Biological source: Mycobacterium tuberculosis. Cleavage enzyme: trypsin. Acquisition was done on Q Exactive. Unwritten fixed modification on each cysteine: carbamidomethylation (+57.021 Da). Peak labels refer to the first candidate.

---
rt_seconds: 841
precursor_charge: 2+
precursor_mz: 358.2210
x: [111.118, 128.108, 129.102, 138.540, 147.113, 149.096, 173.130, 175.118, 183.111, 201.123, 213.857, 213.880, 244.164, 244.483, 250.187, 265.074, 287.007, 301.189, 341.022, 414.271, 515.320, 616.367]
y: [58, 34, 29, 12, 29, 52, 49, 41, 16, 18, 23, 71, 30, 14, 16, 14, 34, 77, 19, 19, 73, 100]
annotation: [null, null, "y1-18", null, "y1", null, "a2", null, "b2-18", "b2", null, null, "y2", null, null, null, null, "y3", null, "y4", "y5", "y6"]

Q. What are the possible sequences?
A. {"VTTLGPK": 0.99}

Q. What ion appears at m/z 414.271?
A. That's y4 at m/z 414.271, in other words the last 4 residues (LGPK), charge 1+.